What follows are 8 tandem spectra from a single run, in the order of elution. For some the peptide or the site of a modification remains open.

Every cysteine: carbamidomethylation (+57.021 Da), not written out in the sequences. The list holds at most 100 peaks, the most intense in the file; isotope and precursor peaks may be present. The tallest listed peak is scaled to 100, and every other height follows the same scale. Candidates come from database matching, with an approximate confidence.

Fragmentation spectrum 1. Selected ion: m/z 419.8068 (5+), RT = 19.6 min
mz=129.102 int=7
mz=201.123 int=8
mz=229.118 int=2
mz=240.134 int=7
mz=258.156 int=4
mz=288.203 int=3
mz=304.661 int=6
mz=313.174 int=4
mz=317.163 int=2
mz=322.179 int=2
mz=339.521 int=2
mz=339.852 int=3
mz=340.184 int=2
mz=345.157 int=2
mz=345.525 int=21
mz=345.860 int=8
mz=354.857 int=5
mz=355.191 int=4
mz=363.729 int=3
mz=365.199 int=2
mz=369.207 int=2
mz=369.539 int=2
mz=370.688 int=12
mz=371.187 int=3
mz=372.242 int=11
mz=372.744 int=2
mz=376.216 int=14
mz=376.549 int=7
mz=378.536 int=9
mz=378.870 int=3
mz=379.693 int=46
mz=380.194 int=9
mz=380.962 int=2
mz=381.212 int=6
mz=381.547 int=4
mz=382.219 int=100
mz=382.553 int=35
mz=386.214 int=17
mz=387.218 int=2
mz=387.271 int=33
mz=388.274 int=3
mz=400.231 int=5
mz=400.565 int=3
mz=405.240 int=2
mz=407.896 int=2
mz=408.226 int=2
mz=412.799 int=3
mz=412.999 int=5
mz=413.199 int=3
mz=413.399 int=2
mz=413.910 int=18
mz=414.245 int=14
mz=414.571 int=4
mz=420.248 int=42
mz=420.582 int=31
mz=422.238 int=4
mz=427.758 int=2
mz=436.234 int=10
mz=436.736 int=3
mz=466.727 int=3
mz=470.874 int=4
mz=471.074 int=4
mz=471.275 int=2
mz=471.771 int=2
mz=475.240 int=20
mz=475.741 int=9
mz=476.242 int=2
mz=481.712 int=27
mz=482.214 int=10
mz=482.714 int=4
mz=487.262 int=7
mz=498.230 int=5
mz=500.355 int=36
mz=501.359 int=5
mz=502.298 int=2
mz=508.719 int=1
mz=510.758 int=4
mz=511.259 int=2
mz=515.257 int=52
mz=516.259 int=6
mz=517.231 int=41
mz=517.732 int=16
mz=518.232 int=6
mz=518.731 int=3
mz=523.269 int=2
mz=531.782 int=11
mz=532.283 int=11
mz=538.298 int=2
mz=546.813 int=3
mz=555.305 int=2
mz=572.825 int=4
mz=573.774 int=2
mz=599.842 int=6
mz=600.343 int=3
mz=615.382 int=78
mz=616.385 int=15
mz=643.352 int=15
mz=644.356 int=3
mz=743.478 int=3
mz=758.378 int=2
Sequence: KKERYDEIANEM(+15.99)RHM(+15.99)L (prob. 90%)
Mods: oxidation on M12 and oxidation on M15; Calculated monoisotopic mass: 2093.9986 Da; Neutral mass: 2093.998 Da
Marked peaks: 517.231 (y(8)++), 481.712 (y(7)++), 475.240 (b(7)++), 517.732 (y(8)++ isotope), 532.283 (b(8)++ isotope), 531.782 (b(8)++), 482.214 (y(7)++ isotope), 378.536 (b(9)+++), 475.741 (b(7)++ isotope), 129.102 (b(2)++), 518.232 (y(8)++ 2nd isotope), 354.857 (b(8)+++), 355.191 (b(8)+++ isotope), 482.714 (y(7)++ 2nd isotope), 378.870 (b(9)+++ isotope), 466.727 (b(7)-NH3++), 518.731 (y(8)++ 3rd isotope), 345.157 (y(8)+++), 573.774 (y(9)++), 476.242 (b(7)++ 2nd isotope), 523.269 (b(8)-NH3++), 317.163 (b(7)+++), 508.719 (y(8)-NH3++)

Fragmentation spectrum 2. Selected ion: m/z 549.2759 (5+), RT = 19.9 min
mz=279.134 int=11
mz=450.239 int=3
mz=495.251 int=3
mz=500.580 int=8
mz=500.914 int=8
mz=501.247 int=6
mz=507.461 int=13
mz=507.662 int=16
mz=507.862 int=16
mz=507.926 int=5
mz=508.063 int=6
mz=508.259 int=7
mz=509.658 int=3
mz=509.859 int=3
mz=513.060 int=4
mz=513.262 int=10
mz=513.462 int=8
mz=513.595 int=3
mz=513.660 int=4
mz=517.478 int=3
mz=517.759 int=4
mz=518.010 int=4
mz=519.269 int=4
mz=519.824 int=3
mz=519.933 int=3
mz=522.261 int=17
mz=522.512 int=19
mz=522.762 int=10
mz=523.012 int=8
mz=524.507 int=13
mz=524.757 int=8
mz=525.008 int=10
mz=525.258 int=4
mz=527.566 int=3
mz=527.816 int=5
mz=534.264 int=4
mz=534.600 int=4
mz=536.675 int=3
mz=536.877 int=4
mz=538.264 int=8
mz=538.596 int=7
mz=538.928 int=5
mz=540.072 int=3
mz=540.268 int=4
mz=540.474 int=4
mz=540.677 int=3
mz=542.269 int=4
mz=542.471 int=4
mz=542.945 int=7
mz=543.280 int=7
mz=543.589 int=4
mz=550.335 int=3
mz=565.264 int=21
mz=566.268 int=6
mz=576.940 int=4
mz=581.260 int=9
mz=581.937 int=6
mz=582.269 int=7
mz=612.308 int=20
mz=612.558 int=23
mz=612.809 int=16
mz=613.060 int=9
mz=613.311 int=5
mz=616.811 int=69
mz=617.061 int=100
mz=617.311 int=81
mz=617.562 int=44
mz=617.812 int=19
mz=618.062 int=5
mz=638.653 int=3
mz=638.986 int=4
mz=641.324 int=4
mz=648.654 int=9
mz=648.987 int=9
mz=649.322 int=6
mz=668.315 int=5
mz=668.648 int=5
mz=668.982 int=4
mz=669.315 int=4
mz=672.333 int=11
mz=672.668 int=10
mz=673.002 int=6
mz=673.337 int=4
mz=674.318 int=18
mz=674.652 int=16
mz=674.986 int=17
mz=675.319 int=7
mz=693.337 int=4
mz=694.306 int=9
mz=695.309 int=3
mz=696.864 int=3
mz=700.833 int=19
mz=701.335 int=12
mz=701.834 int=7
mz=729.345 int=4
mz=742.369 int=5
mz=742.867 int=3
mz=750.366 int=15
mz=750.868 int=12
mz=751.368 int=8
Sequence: unknown
Neutral mass: 2741.343 Da

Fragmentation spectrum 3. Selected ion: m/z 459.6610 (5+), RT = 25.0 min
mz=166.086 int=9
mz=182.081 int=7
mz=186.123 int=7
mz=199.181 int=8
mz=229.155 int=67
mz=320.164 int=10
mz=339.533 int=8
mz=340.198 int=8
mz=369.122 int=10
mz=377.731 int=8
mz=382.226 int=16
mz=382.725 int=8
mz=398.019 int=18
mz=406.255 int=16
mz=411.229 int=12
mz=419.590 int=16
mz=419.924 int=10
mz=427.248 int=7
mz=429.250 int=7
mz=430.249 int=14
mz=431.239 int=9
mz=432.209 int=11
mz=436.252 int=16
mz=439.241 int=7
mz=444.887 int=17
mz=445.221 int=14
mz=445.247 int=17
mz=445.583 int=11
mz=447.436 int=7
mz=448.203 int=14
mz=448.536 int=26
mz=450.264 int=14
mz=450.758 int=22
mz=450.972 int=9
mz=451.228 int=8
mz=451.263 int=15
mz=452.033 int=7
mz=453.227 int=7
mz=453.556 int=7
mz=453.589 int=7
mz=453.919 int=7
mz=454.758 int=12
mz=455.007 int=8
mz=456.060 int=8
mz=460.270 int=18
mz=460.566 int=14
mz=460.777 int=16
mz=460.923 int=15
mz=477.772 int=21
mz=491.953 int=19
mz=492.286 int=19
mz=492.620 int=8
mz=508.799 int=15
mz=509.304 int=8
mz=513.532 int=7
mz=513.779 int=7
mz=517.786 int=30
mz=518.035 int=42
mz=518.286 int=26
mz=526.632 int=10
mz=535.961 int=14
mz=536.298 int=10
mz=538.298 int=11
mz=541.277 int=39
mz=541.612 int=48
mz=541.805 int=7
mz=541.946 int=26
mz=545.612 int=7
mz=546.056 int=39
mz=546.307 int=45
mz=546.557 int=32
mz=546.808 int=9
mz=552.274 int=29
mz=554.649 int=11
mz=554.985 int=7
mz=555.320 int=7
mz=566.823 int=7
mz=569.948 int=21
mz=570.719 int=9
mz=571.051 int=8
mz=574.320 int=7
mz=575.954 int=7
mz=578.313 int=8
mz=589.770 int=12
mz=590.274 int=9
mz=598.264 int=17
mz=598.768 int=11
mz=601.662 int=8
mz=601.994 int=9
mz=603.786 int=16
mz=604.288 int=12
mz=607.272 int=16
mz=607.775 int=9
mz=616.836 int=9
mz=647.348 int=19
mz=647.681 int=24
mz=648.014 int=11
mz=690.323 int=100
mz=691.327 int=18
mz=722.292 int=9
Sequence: IIKHAEELKESPGVPKVRTY (prob. 90%)
Mods: none; Calculated monoisotopic mass: 2293.2794 Da; Neutral mass: 2293.269 Da
Marked peaks: 647.681 (y(17)+++ isotope), 491.953 (y(13)+++), 492.286 (y(13)+++ isotope), 647.348 (y(17)+++), 382.226 (y(6)++), 508.799 (y(9)++), 411.229 (b(7)++), 538.298 (y(4)+), 648.014 (y(17)+++ 2nd isotope), 601.994 (y(16)+++ isotope), 616.836 (y(11)++), 456.060 (precursor-H2O^5), 601.662 (y(16)+++), 492.620 (y(13)+++ 2nd isotope), 339.533 (y(9)+++), 509.304 (y(9)++ isotope), 199.181 (a(2)+), 382.725 (y(6)++ isotope), 182.081 (y(1)+)

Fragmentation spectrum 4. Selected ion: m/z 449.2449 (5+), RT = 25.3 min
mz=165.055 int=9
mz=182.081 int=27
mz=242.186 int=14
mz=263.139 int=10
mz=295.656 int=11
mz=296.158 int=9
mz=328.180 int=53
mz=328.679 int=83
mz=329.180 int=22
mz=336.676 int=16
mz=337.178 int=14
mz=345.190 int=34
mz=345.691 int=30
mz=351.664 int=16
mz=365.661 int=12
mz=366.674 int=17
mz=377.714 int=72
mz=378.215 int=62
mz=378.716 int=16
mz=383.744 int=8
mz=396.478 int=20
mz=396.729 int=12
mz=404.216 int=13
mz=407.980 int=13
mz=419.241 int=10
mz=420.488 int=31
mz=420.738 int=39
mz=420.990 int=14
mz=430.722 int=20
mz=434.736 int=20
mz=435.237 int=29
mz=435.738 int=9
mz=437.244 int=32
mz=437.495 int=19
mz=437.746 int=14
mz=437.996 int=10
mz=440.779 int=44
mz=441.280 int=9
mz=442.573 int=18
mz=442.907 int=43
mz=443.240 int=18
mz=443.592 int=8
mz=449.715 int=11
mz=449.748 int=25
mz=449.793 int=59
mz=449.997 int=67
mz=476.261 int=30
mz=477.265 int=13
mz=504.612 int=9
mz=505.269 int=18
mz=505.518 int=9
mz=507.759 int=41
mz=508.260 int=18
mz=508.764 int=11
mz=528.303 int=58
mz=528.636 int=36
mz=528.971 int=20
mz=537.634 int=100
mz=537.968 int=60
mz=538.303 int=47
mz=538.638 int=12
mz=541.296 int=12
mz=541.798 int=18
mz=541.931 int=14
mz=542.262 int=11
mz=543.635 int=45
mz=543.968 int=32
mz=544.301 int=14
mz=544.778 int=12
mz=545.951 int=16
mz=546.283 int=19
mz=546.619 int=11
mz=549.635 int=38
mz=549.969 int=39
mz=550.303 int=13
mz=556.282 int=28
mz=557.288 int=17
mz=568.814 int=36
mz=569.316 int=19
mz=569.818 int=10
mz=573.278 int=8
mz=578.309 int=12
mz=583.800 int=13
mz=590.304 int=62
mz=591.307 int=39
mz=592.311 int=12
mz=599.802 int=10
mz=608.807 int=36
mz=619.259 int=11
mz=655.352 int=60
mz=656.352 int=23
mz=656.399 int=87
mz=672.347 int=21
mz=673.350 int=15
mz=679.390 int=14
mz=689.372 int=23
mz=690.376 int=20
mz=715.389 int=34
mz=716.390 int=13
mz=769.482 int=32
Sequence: no peptide assigned
Neutral mass: 2241.188 Da

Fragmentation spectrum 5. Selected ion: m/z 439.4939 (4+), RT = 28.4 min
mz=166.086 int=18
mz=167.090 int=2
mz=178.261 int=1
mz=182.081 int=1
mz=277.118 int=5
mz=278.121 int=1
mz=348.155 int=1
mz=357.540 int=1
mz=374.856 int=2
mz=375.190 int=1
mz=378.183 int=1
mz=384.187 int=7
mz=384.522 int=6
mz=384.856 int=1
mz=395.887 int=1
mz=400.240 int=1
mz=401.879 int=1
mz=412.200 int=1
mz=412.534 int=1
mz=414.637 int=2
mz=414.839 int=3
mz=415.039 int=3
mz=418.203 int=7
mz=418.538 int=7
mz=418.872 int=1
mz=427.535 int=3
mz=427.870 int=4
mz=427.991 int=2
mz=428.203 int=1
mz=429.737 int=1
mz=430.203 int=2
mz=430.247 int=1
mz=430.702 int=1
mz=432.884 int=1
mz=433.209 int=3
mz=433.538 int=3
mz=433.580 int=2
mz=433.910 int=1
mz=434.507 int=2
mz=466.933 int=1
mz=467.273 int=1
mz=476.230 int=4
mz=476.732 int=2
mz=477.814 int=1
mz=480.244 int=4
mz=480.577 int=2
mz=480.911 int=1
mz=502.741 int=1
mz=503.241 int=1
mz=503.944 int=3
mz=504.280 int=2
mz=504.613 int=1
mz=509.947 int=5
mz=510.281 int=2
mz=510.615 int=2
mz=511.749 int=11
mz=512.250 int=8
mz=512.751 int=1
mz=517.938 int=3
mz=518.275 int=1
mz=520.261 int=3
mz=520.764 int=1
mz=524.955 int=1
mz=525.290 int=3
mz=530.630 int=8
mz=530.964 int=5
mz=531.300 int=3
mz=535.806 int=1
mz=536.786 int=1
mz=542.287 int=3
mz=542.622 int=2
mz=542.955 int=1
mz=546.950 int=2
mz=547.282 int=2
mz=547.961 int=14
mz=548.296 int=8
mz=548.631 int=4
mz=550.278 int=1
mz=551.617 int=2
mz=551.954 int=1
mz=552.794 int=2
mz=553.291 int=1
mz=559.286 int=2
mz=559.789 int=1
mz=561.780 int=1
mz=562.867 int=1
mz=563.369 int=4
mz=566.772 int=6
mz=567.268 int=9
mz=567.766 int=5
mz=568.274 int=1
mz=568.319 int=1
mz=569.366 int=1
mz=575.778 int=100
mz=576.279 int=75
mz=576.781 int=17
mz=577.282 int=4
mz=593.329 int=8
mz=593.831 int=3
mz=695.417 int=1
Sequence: LNEAEKHGKDIRVVF (prob. 50%)
Neutral mass: 1753.946 Da
Marked peaks: 166.086 (y(1)+), 547.961 (y(14)+++), 548.296 (y(14)+++ isotope), 530.630 (b(14)+++), 530.964 (b(14)+++ isotope), 509.947 (y(13)+++), 548.631 (y(14)+++ 2nd isotope), 531.300 (b(14)+++ 2nd isotope), 510.281 (y(13)+++ isotope), 374.856 (b(10)+++), 510.615 (y(13)+++ 2nd isotope), 167.090 (y(1)+ isotope), 466.933 (y(12)+++), 357.540 (y(9)+++), 375.190 (b(10)+++ isotope), 400.240 (y(10)+++), 535.806 (y(9)++), 561.780 (b(10)++)

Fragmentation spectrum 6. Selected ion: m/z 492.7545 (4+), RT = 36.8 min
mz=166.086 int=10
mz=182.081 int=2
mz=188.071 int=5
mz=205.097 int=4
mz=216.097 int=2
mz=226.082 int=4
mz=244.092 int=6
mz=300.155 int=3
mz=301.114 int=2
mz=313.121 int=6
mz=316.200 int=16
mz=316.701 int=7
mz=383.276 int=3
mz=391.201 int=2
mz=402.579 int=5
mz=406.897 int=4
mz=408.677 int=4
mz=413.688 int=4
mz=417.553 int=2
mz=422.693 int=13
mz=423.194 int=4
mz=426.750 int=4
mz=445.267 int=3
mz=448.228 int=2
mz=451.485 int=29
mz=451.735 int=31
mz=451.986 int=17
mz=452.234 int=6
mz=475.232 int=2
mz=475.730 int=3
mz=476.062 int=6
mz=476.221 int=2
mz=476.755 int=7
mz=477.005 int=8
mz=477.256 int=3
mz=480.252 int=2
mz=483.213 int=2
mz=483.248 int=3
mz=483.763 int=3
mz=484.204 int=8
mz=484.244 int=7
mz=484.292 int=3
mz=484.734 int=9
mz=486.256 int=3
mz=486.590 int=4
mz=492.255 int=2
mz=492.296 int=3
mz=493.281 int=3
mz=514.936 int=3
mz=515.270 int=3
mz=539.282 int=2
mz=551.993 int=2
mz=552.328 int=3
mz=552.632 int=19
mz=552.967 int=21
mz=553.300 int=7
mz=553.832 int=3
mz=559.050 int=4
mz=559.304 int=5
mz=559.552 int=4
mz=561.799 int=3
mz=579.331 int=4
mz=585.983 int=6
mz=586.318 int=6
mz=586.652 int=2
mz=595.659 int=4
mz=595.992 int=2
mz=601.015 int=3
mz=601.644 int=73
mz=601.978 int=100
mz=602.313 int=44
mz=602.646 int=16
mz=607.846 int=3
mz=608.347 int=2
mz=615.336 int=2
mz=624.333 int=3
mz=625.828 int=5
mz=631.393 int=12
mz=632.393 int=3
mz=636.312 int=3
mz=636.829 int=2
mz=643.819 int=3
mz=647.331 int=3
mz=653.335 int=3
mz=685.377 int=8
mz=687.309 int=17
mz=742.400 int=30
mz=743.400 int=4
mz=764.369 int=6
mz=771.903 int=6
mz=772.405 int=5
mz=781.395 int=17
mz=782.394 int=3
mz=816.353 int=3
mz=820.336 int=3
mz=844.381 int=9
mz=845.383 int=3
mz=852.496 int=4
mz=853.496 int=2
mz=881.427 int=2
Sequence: no confident match
Neutral mass: 1966.989 Da

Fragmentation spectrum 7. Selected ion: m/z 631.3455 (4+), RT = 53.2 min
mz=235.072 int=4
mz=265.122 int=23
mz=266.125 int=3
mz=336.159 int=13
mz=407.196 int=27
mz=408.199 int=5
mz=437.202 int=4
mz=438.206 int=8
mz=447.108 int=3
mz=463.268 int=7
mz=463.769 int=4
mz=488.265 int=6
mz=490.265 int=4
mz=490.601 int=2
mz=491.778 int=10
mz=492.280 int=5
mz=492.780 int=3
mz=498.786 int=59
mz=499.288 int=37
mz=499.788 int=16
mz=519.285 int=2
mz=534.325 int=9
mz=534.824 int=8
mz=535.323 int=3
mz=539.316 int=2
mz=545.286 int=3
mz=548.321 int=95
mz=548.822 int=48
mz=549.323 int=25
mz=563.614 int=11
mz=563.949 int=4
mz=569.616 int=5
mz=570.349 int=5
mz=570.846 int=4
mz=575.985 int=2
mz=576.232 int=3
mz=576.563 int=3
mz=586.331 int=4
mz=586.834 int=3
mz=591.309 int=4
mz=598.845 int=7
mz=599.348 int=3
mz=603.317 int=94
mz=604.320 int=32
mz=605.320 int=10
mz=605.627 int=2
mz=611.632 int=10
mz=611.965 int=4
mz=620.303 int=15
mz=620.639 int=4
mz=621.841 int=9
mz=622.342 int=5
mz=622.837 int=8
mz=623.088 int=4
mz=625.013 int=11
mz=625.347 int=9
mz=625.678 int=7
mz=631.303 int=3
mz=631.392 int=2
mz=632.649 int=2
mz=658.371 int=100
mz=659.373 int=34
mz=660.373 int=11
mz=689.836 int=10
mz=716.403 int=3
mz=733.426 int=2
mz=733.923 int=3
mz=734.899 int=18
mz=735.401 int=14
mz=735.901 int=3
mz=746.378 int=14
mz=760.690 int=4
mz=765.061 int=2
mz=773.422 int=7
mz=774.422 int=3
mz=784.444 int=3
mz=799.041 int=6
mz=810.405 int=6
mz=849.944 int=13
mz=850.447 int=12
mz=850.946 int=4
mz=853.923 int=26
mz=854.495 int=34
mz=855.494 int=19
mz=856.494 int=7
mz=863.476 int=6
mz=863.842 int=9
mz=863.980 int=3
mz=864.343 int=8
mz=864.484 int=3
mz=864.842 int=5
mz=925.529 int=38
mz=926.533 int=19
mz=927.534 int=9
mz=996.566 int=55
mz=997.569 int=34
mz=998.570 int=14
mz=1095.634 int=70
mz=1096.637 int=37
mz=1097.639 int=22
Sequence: unidentified
Neutral mass: 2521.353 Da

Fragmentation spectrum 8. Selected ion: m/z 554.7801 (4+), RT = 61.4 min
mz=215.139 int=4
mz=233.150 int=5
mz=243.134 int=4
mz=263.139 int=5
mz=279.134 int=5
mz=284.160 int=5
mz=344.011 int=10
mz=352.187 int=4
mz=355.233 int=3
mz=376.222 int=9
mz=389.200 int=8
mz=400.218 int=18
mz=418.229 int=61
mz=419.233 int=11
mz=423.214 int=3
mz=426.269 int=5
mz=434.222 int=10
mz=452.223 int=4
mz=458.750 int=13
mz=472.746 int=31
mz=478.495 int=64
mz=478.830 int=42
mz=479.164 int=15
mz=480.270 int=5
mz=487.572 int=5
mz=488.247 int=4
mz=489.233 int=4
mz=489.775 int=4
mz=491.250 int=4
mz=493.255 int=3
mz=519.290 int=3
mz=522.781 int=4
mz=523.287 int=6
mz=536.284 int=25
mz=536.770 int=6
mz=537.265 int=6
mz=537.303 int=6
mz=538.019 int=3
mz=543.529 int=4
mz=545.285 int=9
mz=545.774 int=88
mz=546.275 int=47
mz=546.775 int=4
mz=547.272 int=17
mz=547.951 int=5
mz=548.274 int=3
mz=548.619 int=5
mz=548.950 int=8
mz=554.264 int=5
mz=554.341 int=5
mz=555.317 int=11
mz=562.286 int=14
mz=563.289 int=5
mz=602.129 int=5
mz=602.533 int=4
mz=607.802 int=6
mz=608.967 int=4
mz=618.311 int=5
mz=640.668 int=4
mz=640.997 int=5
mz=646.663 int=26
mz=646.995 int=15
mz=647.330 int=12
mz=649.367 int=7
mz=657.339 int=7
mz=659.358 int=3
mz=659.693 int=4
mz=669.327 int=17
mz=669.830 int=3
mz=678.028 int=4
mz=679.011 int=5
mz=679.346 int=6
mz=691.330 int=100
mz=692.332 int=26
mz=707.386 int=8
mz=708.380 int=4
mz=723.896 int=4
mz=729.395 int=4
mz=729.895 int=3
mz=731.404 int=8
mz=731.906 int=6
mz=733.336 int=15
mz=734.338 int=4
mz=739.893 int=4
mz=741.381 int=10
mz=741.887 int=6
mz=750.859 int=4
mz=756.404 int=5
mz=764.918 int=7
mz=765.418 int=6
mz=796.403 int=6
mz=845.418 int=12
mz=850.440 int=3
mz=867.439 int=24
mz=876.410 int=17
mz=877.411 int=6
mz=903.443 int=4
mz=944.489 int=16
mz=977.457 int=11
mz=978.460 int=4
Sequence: KLRQELDDESVM(+15.99)NLHIPY (prob. 85%)
Mods: oxidation on M12; Calculated monoisotopic mass: 2215.0943 Da; Neutral mass: 2215.091 Da
Marked peaks: 646.663 (b(16)+++), 646.995 (b(16)+++ isotope), 647.330 (b(16)+++ 2nd isotope), 376.222 (b(6)-NH3++), 657.339 (b(11)++), 607.802 (b(10)++), 679.346 (b(17)+++ isotope), 487.572 (b(12)+++), 279.134 (y(2)+), 756.404 (y(6)+), 679.011 (b(17)+++), 491.250 (b(8)-NH3++), 608.967 (b(15)+++), 903.443 (y(7)+), 452.223 (y(7)++)

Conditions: Sampled organism(s): Chlamydomonas reinhardtii. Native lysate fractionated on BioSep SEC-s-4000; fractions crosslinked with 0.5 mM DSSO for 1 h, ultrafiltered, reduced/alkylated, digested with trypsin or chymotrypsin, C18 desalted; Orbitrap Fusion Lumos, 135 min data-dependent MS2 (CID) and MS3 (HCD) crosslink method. Recorded for this sample: run type: fraction series; strain: UTEX 90; material: whole-cell native extract; treatment: DSSO crosslinking (0.5 mM, 1 hour); extract: size exclusion chromatography fraction of native extract; fraction: SEC fraction 14. The proteins were cleaved with chymotrypsin. Instrument and fragmentation method: Orbitrap Fusion Lumos, CID.